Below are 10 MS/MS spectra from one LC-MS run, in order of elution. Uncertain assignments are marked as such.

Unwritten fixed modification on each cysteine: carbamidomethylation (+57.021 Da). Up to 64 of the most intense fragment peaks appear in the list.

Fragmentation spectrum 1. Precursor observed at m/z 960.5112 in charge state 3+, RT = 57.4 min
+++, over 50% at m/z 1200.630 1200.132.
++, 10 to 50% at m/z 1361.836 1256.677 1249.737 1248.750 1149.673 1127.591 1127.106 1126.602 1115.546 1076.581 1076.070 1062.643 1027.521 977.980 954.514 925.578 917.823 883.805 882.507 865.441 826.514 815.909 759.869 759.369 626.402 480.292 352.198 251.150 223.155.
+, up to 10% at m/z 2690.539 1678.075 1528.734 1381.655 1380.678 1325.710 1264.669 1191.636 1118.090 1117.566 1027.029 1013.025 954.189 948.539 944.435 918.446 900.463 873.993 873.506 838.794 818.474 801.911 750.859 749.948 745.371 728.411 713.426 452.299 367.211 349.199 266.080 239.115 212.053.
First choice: KTHIFTGNTDQHHIVSHVISPAVIAR isolated at M+1
Confidence: favoured, 70%
Other contenders: KTHIFTGN(deam)TDQHHIVSHVISPAVIAR [outside chance, 20%]
Deamidation and a 13C precursor both add about 1 Da.
Explained peaks for the leading candidate:
ion	m/z
int(HI-CO)	223.155
int(TH)	239.115
int(HI)	251.150
b3-H2O	349.199
int(THI)	352.198
b3	367.211
a4	452.299
b4	480.292
y6	626.402
y7	713.426
b6	728.411
y14^2	749.948
b13-NH3^2	750.859
b13^2	759.369
b13^2+i	759.869
b14^2	815.909
y15^2	818.474
y8	826.514
b15^2	865.441
y16-H2O^2	873.506
y16-NH3^2	873.993
y16^2	882.507
y24^3	883.805
y9	925.578
parent-H2O^3	954.189
parent-NH3^3	954.514
b18^2	1027.029
b18^2+i	1027.521
y10	1062.643
y20^2	1076.070
b10	1115.546
b20-H2O^2	1118.090
y21^2	1126.602
y21^2+i	1127.106
y11	1149.673
y22-NH3^2	1191.636
y22^2	1200.132
y22^2+i	1200.630
y12	1248.750
y23^2	1256.677
y13	1361.836
b12	1380.678

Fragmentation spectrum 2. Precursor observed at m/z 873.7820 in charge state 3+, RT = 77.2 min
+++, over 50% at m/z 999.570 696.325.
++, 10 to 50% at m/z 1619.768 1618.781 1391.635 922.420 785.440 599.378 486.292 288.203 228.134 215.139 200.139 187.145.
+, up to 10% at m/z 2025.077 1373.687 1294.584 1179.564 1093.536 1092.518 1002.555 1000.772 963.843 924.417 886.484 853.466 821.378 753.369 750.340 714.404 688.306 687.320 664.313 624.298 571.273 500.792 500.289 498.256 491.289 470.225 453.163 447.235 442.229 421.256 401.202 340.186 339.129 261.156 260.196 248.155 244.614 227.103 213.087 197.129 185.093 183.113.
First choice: no confident match

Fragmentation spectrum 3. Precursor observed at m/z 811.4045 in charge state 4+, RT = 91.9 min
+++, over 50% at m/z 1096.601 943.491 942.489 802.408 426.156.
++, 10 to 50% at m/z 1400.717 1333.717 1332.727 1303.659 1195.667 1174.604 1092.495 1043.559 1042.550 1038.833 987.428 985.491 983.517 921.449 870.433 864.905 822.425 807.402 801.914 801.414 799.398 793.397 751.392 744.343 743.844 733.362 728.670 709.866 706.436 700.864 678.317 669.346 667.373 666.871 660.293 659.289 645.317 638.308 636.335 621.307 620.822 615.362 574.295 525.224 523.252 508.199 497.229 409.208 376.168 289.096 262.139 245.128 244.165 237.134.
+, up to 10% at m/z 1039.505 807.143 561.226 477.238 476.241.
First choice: KACPRPGFSSPDGELELPPDKFIEPSGWK isolated at M+1
Confidence: uncertain, 60%
Explained peaks:
ion	m/z
y4	477.238
y5	574.295
y12^2	700.864
b14^2	743.844
b14^2+i	744.343
y7-NH3	799.398
b16^2	864.905
b17^2	921.449
y11	1303.659
y12	1400.717

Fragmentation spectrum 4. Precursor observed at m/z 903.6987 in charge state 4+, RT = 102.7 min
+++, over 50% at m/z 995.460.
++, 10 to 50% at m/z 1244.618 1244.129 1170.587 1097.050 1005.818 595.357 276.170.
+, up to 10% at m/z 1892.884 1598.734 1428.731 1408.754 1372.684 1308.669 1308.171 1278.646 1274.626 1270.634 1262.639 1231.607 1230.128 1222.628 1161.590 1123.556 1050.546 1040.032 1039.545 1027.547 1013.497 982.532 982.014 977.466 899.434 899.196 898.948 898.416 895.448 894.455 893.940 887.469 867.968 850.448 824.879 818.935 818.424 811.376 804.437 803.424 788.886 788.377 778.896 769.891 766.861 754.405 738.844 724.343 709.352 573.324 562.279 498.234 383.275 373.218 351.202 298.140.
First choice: LLRPDPTTRPTMQQVLDDDFFKPSSGYMPTR isolated at M+2
Confidence: secure, 99%
Explained peaks:
ion	m/z
y2	276.170
y3	373.218
b3	383.275
y9^2	498.234
y10^2	562.279
b5	595.357
y12^2	709.352
y6	724.343
b13^2	754.405
y13^2	766.861
y7	811.376
b14^2	818.424
b15^2	867.968
y8	898.416
parent-NH3^4	898.948
parent-NH3^4+i	899.196
y9-H2O	977.466
b17^2	982.014
y9	995.460
y26^3	1005.818
b18^2	1039.545
b19^2	1097.050
y10	1123.556
b20-H2O^2	1161.590
b20^2	1170.587
b21^2	1244.129
y11	1270.634
b22^2	1308.171
b22^2+i	1308.669

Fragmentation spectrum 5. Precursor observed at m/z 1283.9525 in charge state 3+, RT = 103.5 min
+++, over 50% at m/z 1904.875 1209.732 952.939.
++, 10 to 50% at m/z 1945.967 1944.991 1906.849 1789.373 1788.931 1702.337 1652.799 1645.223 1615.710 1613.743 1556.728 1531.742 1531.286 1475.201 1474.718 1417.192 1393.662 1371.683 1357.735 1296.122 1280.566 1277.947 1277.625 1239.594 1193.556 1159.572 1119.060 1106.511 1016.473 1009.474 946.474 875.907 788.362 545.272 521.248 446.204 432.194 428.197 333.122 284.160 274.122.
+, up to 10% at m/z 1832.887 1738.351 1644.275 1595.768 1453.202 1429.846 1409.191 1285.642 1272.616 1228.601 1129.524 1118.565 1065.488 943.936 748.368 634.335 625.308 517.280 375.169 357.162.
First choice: LCTAVNELDNKLGFQQLPGHGYLSSCPTNLGTGMR isolated at M+1
Confidence: probable, 95%
Other contenders: LCTAVNELDN(deam)KLGFQQLPGHGYLSSCPTNLGTGMR [outside chance, 5%]
Deamidation and a 13C precursor both add about 1 Da.
Explained peaks for the leading candidate:
ion	m/z
b2	274.122
int(CTA)	333.122
b3-H2O	357.162
b3	375.169
b4-H2O	428.197
int(CTAV)	432.194
b4	446.204
a5	517.280
y5	521.248
b5	545.272
int(PGHGYL)	625.308
y6	634.335
y7	748.368
b7	788.362
y16^2	875.907
y18-H2O^2	943.936
y9	946.474
y18^2	952.939
y19^2	1009.474
b9	1016.473
y10	1106.511
b20^2	1118.565
b20^2+i	1119.060
y11	1193.556
b22^2	1228.601
y23^2	1239.594
parent-H2O^3	1277.625
parent-NH3^3	1277.947
y12	1280.566
y24^2	1296.122
b12	1371.683
y13	1393.662
y26^2	1417.192
y27^2	1474.718
y14	1556.728
y29^2	1595.768
y15	1613.743
y30-NH3^2	1644.275
y30^2	1652.799
y31^2	1702.337
y18	1904.875
b17	1944.991

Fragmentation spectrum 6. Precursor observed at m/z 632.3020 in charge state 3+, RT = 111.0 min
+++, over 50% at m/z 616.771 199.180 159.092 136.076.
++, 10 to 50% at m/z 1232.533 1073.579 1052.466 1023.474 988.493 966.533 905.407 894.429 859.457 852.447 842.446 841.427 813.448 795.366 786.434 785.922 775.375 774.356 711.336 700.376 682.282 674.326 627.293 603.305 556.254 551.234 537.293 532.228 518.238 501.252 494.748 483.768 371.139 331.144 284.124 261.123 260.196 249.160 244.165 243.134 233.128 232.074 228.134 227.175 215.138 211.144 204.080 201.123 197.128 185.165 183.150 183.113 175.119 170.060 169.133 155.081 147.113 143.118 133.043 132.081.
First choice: RSQCVPLFMFAYSMR isolated at M+2
Confidence: secure, 99%
Explained peaks:
ion	m/z
imm C(cam)	133.043
imm Y	136.076
y1	175.119
b8^2	494.748
b4	532.228
y4	556.254
y5	627.293
b6-NH3	711.336
y6	774.356
b7	841.427
y7	905.407
b8	988.493
y8	1052.466

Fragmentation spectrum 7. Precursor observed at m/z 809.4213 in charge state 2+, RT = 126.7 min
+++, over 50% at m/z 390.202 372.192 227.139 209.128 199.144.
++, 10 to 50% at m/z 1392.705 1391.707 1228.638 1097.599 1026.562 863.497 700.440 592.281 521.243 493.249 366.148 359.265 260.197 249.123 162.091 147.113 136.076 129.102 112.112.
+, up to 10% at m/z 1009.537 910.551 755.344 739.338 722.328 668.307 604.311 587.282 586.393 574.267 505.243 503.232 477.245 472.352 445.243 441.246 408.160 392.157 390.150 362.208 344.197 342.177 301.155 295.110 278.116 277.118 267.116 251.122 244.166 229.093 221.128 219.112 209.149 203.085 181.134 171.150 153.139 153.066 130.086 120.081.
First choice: (+26)-LSYMAYYNNLVLK
Confidence: probable, 85%
Explained peaks:
ion	m/z
a1	112.112
y1-H2O	129.102
y1-NH3	130.086
imm Y	136.076
y1	147.113
a2	199.144
int(MA)	203.085
b2-H2O	209.128
b2	227.139
int(NN)	229.093
y2	260.197
int(YM-CO)	267.116
int(YM)	295.110
int(NNL)	342.177
y3	359.265
a3	362.208
int(YMA)	366.148
b3-H2O	372.192
b3	390.202
int(YNN)	392.157
int(NNLV)	441.246
y4	472.352
a4	493.249
b4-H2O	503.232
int(YNNL)	505.243
b4	521.243
b5-H2O	574.267
y5	586.393
b5	592.281
y6	700.440
b6	755.344
y7	863.497
y8-NH3	1009.537
y8	1026.562
y9	1097.599
y10	1228.638
y11	1391.707
y11+i	1392.705

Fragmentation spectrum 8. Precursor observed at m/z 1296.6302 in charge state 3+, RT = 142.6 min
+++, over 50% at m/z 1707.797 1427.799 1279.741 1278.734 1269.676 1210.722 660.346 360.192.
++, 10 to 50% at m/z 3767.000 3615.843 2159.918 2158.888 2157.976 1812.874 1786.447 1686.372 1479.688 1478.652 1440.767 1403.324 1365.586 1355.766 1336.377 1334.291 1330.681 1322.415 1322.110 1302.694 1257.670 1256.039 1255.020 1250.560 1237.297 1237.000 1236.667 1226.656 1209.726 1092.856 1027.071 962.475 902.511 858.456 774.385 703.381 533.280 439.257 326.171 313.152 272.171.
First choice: VYPIPDLLILADKYDPYTCSALDCQSTNPGSFPR isolated at M+1
Confidence: probable, 90%
Explained peaks:
ion	m/z
y2	272.171
int(TNP)	313.152
int(IPD)	326.171
b3	360.192
int(IPDL)	439.257
y6	660.346
y7	774.385
y9	962.475
y11	1250.560
y12	1365.586
y13	1478.652
y26-H2O^2	1479.688
y30^2	1707.797
y32^2	1812.874

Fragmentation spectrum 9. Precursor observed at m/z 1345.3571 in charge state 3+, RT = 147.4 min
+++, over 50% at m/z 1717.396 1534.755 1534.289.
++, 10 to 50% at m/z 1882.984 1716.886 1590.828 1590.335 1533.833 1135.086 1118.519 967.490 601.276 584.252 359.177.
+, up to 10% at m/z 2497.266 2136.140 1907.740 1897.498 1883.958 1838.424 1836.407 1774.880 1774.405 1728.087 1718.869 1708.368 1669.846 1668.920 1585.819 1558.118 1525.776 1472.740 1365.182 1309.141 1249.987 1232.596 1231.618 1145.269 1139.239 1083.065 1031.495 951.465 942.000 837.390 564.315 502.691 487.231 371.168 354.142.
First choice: MVQQNPGVLPQLLQ(deam)SMGQSNPSLLQLISSHQDEFIR
Confidence: favoured, 65%
Other contenders: MVQQNPGVLPQ(deam)LLQSMGQSNPSLLQLISSHQDEFIR [outside chance, 5%]; MVQQNPGVLPQLLQSMGQSN(deam)PSLLQLISSHQDEFIR [outside chance, 5%]
Too few site-determining ions to place the modification firmly.
Explained peaks for the leading candidate:
ion	m/z
b3	359.177
int(QQN)	371.168
b4	487.231
y4	564.315
b5-NH3	584.252
b5	601.276
b8-NH3	837.390
y16^2	942.000
b9	967.490
y8	1031.495
y9	1118.519
y20^2	1135.086
y10	1231.618
y24^2	1365.182
y12	1472.740
y27-NH3^2	1525.776
y27^2	1534.289
y13	1585.819
y28^2	1590.828
b31-NH3^2	1669.846
y31-H2O^2	1708.368
y31^2	1717.396
y32^2	1774.405
y33^2	1838.424
y16	1882.984

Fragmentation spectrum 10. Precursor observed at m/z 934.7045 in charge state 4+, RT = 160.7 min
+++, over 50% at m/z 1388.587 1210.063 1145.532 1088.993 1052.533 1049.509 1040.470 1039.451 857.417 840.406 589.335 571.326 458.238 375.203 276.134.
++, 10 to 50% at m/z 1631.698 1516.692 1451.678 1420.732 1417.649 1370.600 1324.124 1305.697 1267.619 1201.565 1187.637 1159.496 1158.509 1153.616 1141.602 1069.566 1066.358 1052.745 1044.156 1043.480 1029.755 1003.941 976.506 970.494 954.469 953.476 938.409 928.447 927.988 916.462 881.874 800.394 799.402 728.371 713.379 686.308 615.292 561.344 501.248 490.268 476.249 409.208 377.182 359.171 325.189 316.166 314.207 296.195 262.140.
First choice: VFQTLPFAGQNLELVAMLMDKTEDDELNYFDK isolated at M+1
Confidence: probable, 95%
Explained peaks:
ion	m/z
y2	262.140
int(FQ)	276.134
int(PFA)	316.166
int(FQT-H2O)	359.171
b3	375.203
int(FQT)	377.182
y3	409.208
b4-H2O	458.238
b4	476.249
int(FQTL)	490.268
int(PFAGQ)	501.248
a5	561.344
b5-H2O	571.326
b5	589.335
int(PFAGQN)	615.292
y5	686.308
y6	799.402
y14^2	881.874
y7	928.447
y15^2	938.409
y16^2	1003.941
y17^2	1039.451
y8	1043.480
y27^3	1049.509
y18^2	1088.993
y19^2	1145.532
y9	1158.509
y20-NH3^2	1201.565
y20^2	1210.063
y11-H2O	1370.600
y11	1388.587
y25^2	1451.678
y12	1516.692
y13	1631.698

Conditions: The sample is from Nematostella vectensis. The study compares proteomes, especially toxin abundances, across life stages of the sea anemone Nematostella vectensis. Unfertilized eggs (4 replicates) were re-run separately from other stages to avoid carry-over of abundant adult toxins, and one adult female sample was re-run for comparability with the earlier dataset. Cleaved with trypsin. Data were collected with HCD fragmentation on Q Exactive.